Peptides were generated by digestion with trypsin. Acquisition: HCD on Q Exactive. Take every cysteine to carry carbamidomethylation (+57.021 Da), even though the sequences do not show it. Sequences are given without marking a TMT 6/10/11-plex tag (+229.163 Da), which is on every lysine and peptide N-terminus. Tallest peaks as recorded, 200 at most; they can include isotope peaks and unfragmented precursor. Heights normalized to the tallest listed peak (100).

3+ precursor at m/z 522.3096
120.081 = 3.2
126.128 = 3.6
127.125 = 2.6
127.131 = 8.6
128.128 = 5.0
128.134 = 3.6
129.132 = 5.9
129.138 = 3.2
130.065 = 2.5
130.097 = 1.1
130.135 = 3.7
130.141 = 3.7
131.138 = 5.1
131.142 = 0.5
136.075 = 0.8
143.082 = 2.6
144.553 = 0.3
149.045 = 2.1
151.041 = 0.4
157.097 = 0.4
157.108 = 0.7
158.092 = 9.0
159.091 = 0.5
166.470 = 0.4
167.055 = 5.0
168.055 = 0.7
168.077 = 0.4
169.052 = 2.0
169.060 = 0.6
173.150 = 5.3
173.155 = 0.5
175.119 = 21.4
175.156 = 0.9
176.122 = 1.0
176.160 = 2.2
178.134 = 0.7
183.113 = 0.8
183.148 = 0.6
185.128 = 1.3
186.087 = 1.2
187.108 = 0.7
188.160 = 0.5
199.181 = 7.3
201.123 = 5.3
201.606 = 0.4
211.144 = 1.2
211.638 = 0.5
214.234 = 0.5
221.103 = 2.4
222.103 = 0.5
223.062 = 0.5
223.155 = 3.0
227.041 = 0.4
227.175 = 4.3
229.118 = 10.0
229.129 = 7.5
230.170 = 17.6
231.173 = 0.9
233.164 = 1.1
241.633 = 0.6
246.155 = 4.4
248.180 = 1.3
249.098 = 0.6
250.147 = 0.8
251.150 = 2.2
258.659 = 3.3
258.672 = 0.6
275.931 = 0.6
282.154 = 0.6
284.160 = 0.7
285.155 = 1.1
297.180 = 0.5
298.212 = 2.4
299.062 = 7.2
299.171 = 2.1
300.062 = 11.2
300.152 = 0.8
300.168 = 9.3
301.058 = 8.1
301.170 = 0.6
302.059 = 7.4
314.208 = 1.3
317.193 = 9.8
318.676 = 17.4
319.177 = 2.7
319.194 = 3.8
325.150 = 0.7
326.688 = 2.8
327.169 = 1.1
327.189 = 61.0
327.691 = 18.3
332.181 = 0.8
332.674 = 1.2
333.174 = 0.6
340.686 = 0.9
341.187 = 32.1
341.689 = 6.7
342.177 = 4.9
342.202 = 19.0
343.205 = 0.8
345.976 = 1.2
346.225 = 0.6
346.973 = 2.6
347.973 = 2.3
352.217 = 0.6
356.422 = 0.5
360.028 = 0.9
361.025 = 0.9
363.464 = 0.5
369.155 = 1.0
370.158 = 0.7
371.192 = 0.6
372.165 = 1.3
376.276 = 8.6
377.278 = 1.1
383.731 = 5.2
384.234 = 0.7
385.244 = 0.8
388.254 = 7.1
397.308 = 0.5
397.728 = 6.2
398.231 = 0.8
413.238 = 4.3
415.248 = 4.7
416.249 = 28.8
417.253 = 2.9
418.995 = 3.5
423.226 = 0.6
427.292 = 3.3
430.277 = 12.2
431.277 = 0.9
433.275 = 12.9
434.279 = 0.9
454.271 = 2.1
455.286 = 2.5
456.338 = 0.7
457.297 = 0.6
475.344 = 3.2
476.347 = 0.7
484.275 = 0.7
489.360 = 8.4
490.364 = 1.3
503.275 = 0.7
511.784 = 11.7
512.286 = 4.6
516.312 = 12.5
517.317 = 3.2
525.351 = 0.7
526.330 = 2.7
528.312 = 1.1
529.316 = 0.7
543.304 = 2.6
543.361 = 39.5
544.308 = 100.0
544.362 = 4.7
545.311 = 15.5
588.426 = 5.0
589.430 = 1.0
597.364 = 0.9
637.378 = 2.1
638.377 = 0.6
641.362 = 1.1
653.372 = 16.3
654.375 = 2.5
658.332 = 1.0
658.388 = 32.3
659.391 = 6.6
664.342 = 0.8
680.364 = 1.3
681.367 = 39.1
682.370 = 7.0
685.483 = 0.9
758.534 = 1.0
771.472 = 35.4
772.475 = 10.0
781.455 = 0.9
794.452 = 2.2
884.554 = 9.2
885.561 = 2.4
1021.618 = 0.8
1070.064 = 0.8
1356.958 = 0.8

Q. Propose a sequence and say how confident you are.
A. WQHLLDLIAAR, 0.99

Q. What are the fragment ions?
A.
ion	m/z
y1	175.12
y2	246.16
y3	317.19
y4	430.28
y5	543.36
y6	658.39
y7	771.47
y8	884.55
y9	1021.62
b1	416.25
b2	544.31
b3	681.37
b3^2	341.19
b4	794.45
b4^2	397.73
b5^2	454.27
b6^2	511.78
y1-H2O	157.11
y1-NH3	158.09
y2-NH3	229.13
y3-NH3	300.17
y5-NH3	526.33
y6-NH3	641.36
b3-NH3	664.34
b3-H2O^2	332.18
b3-NH3^2	332.67
b6-NH3^2	503.28
a1	388.25
a3	653.37
internal AA	143.08
internal IA	185.13
internal LL-CO	199.18
internal LD-CO	201.12
internal HL-CO	223.16
internal LL	227.18
internal LD	229.12
internal HL	251.15
internal LIA	298.21
internal LLD	342.20
internal DLIA	413.24
internal LLDL	455.29
W immonium	159.09
tag ion	230.17
reporter ion	126.13
reporter ion	127.13
reporter ion	127.13
reporter ion	128.13
reporter ion	128.13
reporter ion	129.13
reporter ion	129.14
reporter ion	130.14
reporter ion	130.14
reporter ion	131.14
reporter ion	131.14
y1 M+1	176.12
tag ion M+1	231.17
y3-NH3 M+1	301.17
b3-NH3^2 M+1	333.17
b3^2 M+1	341.69
internal LLD M+1	343.21
b4^2 M+1	398.23
b1 M+1	417.25
y4 M+1	431.28
b6^2 M+1	512.29
y5 M+1	544.36
b2 M+1	545.31
a3 M+1	654.38
y6 M+1	659.39
b3 M+1	682.37
y7 M+1	772.48
y8 M+1	885.56

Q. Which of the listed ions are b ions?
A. b1, b2, b3, b4, b5 and b6.

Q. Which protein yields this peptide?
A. Nesprin-1 (SYNE1, Q8NF91), residues 7866 to 7876.